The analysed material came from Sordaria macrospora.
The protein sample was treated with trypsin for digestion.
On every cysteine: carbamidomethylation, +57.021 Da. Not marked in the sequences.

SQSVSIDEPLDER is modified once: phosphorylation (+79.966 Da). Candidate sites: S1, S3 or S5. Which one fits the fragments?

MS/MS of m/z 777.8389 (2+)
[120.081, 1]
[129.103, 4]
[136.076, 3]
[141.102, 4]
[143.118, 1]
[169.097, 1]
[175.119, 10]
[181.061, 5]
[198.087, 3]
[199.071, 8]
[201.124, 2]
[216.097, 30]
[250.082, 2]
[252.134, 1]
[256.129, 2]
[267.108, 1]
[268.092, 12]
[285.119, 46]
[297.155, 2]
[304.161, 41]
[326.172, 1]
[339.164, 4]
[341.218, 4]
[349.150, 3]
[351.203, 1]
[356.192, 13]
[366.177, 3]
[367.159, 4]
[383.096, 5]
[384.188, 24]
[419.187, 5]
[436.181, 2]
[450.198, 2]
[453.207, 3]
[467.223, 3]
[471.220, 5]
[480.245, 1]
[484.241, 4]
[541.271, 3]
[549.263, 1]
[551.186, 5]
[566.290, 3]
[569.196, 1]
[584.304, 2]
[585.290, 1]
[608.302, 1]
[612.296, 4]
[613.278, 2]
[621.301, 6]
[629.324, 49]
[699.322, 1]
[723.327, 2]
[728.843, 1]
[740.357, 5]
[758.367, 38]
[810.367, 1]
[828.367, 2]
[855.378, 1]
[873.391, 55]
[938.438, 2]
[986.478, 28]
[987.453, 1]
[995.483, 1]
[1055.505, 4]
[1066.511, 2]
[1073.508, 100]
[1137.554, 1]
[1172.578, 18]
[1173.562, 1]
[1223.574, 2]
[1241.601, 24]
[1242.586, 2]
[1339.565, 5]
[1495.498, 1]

The peptide is SQS(ph)VSIDEPLDER, with the modification on S3. Take b(2)+ at 216.097 and y(11)+ at 1339.565: this evidence fits S3 and not S1. Compatible with b(3)+ at 383.096, y(9)+ at 1073.508 and y(10)+ at 1172.578: S3. Not compatible: S5.

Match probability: 0.99
Ion assignments:
| m/z | ion |
|---|---|
| 175.119 | y(1)+ |
| 304.161 | y(2)+ |
| 419.187 | y(3)+ |
| 629.324 | y(5)+ |
| 758.367 | y(6)+ |
| 873.391 | y(7)+ |
| 986.478 | y(8)+ |
| 1073.508 | y(9)+ |
| 1172.578 | y(10)+ |
| 1339.565 | y(11)+ |
| 216.097 | b(2)+ |
| 383.096 | b(3)+ |
| 569.196 | b(5)+ |
| 612.296 | y(5)-NH3+ |
| 740.357 | y(6)-H2O+ |
| 855.378 | y(7)-H2O+ |
| 1055.505 | y(9)-H2O+ |
| 1241.601 | y(11)-H3PO4+ |
| 621.301 | y(11)-H3PO4++ |
| 198.087 | b(2)-H2O+ |
| 199.071 | b(2)-NH3+ |
| 285.119 | b(3)-H3PO4+ |
| 384.188 | b(4)-H3PO4+ |
| 471.220 | b(5)-H3PO4+ |
| 551.186 | b(5)-H2O+ |
| 584.304 | b(6)-H3PO4+ |
| 828.367 | b(8)-H3PO4+ |
| 728.843 | p-H3PO4++ |
| 201.124 | internal SI |
| 326.172 | internal PLD |